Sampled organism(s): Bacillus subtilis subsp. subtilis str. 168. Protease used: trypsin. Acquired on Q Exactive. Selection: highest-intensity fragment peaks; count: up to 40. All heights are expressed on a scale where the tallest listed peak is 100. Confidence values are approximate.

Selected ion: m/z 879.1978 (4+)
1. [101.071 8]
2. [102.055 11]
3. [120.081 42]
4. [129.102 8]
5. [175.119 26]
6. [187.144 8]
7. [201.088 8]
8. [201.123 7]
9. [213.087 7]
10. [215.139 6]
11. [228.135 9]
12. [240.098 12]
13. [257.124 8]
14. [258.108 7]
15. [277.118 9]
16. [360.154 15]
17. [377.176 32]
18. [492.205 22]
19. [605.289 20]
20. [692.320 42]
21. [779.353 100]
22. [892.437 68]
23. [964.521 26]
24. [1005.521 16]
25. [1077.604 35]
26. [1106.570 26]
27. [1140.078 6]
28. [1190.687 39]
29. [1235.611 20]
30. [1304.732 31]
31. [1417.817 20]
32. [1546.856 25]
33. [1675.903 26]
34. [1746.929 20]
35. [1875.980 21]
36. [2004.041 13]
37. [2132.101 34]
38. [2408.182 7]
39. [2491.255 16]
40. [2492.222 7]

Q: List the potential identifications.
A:
1. KLTQHQIDLINLEEAEQQFETLLSSIDSDR [99%]

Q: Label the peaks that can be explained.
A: imm. Q 101.071, imm. E 102.055, imm. F 120.081, y1 175.119, int. LT-CO 187.144, int. EA 201.088, int. LS 201.123, int. LT 215.139, int. IN 228.135, int. EQ-H2O 240.098, int. QQ 257.124, int. EQ 258.108, int. FE 277.118, y3-NH3 360.154, y3 377.176, y4 492.205, y5 605.289, y6 692.320, y7 779.353, y8 892.437, b8 964.521, y9 1005.521, b9 1077.604, y10 1106.570, b19^2+ 1140.078, b10 1190.687, y11 1235.611, b11 1304.732, b12 1417.817, b13 1546.856, b14 1675.903, b15 1746.929, b16 1875.980, b17 2004.041, b18 2132.101, b21-H2O 2491.255, b21-NH3 2492.222

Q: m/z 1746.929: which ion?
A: The signal at m/z 1746.929 corresponds to b15, namely the first 15 residues (KLTQHQIDLINLEEA), charge 1+.

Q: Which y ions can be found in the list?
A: y1, y3, y4, y5, y6, y7, y8, y9, y10 and y11.

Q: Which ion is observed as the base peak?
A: m/z 779.353, ion y7, the last 7 residues (SSIDSDR), charge 1+.

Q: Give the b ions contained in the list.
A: b8, b9, b10, b11, b12, b13, b14, b15, b16, b17, b18 and b19.